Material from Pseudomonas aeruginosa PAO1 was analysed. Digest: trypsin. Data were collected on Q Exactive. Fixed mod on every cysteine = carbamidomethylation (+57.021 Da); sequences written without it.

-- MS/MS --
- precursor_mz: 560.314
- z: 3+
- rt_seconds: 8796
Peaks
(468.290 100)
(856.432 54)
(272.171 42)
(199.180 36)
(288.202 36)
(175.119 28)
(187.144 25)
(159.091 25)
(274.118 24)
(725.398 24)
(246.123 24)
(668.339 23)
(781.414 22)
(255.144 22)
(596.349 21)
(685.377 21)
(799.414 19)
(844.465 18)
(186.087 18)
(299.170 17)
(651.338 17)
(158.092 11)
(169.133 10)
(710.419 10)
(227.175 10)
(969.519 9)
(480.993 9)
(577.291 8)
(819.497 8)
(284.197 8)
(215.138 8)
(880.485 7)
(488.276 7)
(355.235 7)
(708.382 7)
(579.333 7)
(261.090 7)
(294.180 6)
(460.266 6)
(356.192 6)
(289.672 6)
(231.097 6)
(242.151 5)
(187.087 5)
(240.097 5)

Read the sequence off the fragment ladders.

Taking the precursor at m/z 560.314 with its charge of 3+, we get a neutral mass of 1677.920 Da.

y series | from C-terminus | start H2O + H+ (19.018):
y1 175.119: +156.101 = R
y2 272.171: +97.052 = P
y4 468.290: +196.119 = a gap (could be P + V, in either order)
y5 596.349: +128.059 = Q
y6 725.398: +129.049 = E
y7 856.432: +131.034 = M
y8 969.519: +113.087 = L/I
Subtracting the last y ion from MH+: 709.41 = a gap (residues unknown)

b series, N-terminal residue first, counted from a proton (1.007):
b2 227.175: +226.168 = a gap consistent with L/I + L/I
b3 284.197: +57.022 = G
b(n) 710.419: +426.222 = a gap (residues unknown)

Sequence with mass gaps: <gap 226.168>G<gap 426.222>LMEQ<gap 196.119>PR. Mass does not tell L from I, so L stands for either.

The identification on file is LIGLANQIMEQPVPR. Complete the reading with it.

LI weighs 226.168, for the gap of 226.168.
LANQ weighs 426.223, for the gap of 426.222.
PV weighs 196.121, for the gap of 196.119.
Whole peptide: calculated 1677.924 Da, measured 1677.920.

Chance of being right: 99%
Fragment matches:
468.29: y4
856.43: y7
272.17: y2
199.18: a2
175.12: y1
725.40: y6
255.14: y2-NH3
596.35: y5
186.09: internal-AN
299.17: internal-LAN
158.09: y1-NH3
710.42: b7
227.18: b2
969.52: y8
284.20: b3
355.24: internal-IGLA
261.09: internal-ME
294.18: internal-PVP
356.19: internal-NQI
242.15: internal-QI